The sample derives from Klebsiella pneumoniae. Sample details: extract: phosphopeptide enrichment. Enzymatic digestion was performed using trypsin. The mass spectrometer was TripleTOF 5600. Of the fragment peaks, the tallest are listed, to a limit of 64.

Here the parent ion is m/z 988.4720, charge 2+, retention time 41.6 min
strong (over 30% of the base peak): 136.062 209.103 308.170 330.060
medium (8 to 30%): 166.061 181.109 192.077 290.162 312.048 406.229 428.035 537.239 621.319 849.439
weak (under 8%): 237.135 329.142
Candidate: AHVNDYNVDVIDSQSATK
Reliability: good
Could also be: n/a
Formula: C83H130N24O32; Monoisotopic mass: 1974.9283 Da; Neutral mass: 1974.929 Da; Stretches of unproven order: A1-H2, N4-D5, Y6-V10, I11-D12, S13-Q14, S15-K18
Matched peaks: a2 = 181.109, b2 = 209.103, internal HV = 237.135, b3-H2O = 290.162, b3 = 308.170, y4 = 406.229, b5 = 537.239, y6 = 621.319, y8 = 849.439